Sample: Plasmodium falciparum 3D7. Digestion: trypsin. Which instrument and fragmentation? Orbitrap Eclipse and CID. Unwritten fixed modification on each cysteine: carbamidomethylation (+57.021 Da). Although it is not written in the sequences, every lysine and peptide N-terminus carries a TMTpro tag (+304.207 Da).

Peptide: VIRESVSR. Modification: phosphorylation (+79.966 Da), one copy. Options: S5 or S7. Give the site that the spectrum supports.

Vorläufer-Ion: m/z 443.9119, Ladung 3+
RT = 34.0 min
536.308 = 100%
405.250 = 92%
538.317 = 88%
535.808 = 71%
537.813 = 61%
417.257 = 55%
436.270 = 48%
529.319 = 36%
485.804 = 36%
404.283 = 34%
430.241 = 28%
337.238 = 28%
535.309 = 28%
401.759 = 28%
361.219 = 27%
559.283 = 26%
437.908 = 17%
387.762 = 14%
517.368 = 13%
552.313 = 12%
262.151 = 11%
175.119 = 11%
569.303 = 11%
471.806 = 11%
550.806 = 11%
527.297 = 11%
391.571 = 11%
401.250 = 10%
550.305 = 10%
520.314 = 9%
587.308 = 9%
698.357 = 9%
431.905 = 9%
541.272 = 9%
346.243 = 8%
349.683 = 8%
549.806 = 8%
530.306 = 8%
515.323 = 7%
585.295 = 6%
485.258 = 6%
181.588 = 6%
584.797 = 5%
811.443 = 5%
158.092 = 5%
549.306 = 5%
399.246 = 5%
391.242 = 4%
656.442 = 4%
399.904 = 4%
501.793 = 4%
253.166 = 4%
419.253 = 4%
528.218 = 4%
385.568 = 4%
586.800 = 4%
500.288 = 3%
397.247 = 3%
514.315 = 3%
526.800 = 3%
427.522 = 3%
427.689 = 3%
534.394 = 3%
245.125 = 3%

Site: S5. Peptide: VIRES[Phospho]VSR. Ion(s) y2 at 262.151, y3 at 361.219 and b5^2+ at 485.258: match for S5, no match for S7.

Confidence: 0.99
Fragment ions:
175.12  y1
262.15  y2
361.22  y3
528.22  y4
404.28  b1
517.37  b2
337.24  b3^2+
401.76  b4^2+
485.26  b5^2+
158.09  y1-17
245.13  y2-17
430.24  y4-98
559.28  y5-98
656.44  b3-17
436.27  b5-98^2+
485.80  b6-98^2+
529.32  b7-98^2+
569.30  b7-18^2+
437.91  precursor-18^3+